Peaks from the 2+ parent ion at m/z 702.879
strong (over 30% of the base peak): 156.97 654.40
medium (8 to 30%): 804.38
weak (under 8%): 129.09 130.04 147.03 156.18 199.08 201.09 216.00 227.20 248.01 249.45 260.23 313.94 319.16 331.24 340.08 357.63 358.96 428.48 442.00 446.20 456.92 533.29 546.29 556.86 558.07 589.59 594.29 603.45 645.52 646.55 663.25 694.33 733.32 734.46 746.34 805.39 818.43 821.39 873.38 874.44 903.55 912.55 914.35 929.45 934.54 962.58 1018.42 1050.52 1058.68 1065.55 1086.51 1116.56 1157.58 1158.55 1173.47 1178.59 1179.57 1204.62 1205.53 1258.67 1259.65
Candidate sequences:
1. LLLMSRNEEATK, probability 0.99
Modifications: none
Chemical formula: C59H105N17O20S
Calculated monoisotopic mass: 1403.7442 Da
Matched intensity: 19%
Bonds covered: 6 of 11
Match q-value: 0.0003
Organism: Mus musculus
Measured neutral mass: 1403.743 Da
Fragment ions: y1-H2O at 129.09, y1 at 147.03, a2 at 199.08, b2 at 227.20, y2 at 248.01, y3 at 319.16, b3 at 340.08, y9²⁺ at 533.29, a8 at 929.45, y8 at 934.54, y9 at 1065.55, b9 at 1086.51, b10 at 1157.58, b10+i at 1158.55, y10 at 1178.59, y10+i at 1179.57, b11 at 1258.67, b11+i at 1259.65

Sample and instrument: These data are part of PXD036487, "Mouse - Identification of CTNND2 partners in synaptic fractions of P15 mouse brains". Species of origin: Mus musculus. Experimental condition: strain: Swiss; material: brain synaptic membrane fraction; time: postnatal day 15. Proteins were digested with trypsin. The measurements used Orbitrap Fusion as the mass spectrometer and HCD for fragmentation. Expect fragment mass errors of up to 0.5 m/z.